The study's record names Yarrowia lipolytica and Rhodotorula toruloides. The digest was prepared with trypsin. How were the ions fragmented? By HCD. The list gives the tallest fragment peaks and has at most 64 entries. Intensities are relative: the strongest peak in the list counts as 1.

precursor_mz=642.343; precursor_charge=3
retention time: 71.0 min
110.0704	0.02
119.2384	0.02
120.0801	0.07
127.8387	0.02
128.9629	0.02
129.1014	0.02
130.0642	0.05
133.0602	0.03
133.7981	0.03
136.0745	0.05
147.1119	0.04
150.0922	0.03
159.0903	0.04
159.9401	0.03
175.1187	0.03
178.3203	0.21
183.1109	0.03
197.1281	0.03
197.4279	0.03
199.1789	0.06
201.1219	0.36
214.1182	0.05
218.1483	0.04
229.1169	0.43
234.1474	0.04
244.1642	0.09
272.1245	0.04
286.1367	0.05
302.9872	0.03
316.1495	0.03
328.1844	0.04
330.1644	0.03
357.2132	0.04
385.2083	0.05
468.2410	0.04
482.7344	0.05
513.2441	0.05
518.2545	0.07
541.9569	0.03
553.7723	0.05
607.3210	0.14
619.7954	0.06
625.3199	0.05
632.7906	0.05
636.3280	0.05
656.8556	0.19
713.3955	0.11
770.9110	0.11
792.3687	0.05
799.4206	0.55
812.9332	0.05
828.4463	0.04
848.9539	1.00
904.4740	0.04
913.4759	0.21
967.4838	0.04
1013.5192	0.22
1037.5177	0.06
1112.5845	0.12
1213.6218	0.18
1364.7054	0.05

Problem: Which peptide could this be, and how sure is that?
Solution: VEVGDIVTVGQC(nem)RPLSK
Confidence: 99%

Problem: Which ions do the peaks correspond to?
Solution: 129.1014 -> y1-H2O, 147.1119 -> y1, 201.1219 -> a2, 229.1169 -> b2, 234.1474 -> y2, 272.1245 -> int VGD, 286.1367 -> int EVG, 328.1844 -> b3, 357.2132 -> a4, 385.2083 -> b4, 607.3210 -> y10++, 656.8556 -> y11++, 713.3955 -> y12++, 770.9110 -> y13++, 799.4206 -> y14++, 828.4463 -> y6, 848.9539 -> y15++, 904.4740 -> y16-H2O++, 913.4759 -> y16++, 1013.5192 -> y8, 1112.5845 -> y9, 1213.6218 -> y10

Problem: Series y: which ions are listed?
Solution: y1, y2, y6, y8, y9, y10, y11, y12, y13, y14, y15 and y16.

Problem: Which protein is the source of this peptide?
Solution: Small ribosomal subunit protein uS17 (AAT19DRAFT_13898, A0A2T0AA83, Rhodotorula toruloides), residues 117 to 133; number of other genes with the same peptide: 2.

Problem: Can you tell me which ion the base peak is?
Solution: The identity of the m/z 848.9539 peak is y15++: the last 15 residues (VGDIVTVGQCRPLSK), charge 2+.

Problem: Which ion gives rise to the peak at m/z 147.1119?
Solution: The identity of the m/z 147.1119 peak is y1: the last residue (K), charge 1+.